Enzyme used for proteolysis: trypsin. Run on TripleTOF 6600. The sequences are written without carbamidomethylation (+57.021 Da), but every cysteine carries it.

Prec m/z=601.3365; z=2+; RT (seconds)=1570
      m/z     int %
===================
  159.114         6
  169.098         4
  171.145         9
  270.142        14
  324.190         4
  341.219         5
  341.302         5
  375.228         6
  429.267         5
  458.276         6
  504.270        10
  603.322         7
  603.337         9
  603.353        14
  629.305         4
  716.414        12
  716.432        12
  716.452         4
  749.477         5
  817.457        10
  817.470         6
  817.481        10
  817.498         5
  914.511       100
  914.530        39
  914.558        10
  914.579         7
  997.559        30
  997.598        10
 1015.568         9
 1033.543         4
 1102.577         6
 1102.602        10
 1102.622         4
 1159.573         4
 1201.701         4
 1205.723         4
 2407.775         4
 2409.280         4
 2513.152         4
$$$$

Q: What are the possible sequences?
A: VSTPTLVEISR
Conf.: high, 99%

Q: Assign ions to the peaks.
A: 914.530 y8; 997.559 y9-H2O; 603.353 y5; 270.142 b3-H2O; 716.432 y6; 817.481 y7; 1102.602 y10; 504.270 y4; 1015.568 y9; 159.114 a2; 375.228 y3; 169.098 b2-H2O

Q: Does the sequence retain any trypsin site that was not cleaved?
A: No missed cleavages.